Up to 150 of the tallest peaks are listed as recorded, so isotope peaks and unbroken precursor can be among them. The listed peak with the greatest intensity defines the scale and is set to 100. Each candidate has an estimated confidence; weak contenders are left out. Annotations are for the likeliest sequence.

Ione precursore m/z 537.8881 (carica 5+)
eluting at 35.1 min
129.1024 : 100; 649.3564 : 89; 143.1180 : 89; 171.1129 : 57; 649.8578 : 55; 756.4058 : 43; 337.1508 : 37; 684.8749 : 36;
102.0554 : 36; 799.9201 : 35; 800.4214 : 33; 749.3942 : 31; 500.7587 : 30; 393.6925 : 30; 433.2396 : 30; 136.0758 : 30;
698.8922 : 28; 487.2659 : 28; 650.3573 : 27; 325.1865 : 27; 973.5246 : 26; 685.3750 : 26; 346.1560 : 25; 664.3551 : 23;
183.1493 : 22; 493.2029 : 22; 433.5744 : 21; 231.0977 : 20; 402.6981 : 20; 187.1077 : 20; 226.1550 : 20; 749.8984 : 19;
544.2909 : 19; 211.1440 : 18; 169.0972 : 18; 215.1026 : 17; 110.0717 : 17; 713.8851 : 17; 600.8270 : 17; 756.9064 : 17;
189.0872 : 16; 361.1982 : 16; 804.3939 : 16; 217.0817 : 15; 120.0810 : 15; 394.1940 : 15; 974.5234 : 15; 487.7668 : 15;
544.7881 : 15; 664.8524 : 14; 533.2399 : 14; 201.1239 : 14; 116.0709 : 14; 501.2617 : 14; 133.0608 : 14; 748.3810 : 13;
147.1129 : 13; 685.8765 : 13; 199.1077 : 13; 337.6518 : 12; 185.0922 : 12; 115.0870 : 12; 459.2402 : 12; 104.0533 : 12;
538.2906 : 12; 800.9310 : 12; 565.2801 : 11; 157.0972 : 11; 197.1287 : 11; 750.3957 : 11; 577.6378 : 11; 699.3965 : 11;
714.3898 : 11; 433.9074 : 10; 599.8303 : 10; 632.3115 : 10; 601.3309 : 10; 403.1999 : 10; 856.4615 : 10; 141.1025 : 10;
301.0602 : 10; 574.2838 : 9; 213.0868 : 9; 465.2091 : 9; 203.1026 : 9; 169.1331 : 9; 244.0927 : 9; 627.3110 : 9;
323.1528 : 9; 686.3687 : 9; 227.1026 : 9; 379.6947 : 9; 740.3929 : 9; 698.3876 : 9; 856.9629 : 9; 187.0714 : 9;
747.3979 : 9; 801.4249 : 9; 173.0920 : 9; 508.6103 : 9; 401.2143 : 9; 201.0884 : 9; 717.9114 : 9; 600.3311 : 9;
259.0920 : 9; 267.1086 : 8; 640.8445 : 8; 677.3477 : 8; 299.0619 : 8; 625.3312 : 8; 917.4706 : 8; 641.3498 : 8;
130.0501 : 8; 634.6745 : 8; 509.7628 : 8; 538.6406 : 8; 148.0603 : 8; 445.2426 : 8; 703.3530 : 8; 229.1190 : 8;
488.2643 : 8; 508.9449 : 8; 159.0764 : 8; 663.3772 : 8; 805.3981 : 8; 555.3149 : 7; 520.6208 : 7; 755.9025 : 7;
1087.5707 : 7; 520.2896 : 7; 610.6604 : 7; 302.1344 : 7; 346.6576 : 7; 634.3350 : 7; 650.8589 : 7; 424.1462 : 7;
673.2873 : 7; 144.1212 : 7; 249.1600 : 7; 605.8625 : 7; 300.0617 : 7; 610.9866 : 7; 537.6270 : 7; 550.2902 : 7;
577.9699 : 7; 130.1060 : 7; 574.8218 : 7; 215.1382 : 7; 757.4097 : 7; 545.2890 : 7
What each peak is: y11++ 649.36 | a2 143.12 | b2 171.11 | y11++ 13C 649.86 | y12++ 684.87 | imm E 102.06 | b15++ 799.92 | b15++ 13C 800.42 | y13++ 749.39 | y11+++ 433.24 | y8++ 487.27 | y11++ 13C2 650.36 | int PLN 325.19 | y8 973.52 | y12++ 13C 685.38 | int PEEH 493.20 | y11+++ 13C 433.57 | y13++ 13C 749.90 | b10++ 544.29 | imm H 110.07 | y10++ 600.83 | y8 13C 974.52 | y8++ 13C 487.77 | b10++ 13C 544.79 | y6 748.38 | y12++ 13C2 685.88 | imm M 104.05 | y13++ 13C2 750.40 | y11+++ 13C2 433.91 | y10++ 13C 601.33 | y15++ 856.46 | int EHPT 465.21 | b6-H2O++ 323.15 | y13-H2O++ 740.39 | y15++ 13C 856.96 | y11-NH3++ 640.84 | y11-NH3++ 13C 641.35 | y8++ 13C2 488.26 | b10 1087.57 | int TEA 302.13 | y11++ 13C3 650.86 | a2 13C 144.12 | y4-H2O 545.29
Rank 1: VAPEEHPTLLTEAPLNPKANREKM - 90%
Modifications: none
Formula: C117H193N33O37S
Theoretical neutral mass: 2684.3956 Da
Precursor error: +3.2 ppm
Matched intensity: 41%
Bond coverage: 10 of 23
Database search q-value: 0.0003
Protein match: Skeletal muscle alpha-actin (Q6TKP3)
Residues: 98-121
Precursor neutral mass: 2684.404 Da

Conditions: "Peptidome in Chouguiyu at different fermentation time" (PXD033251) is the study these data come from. Organism: Siniperca chuatsi. Experimental condition: material: fermented fish (Chouguiyu); treatment: spontaneous fermentation; time: 8 days fermentation; extract: peptide extract (0.01 M HCl, ethanol deproteinised). Prep note: protease digestion skipped. Acquisition: HCD on Q Exactive HF.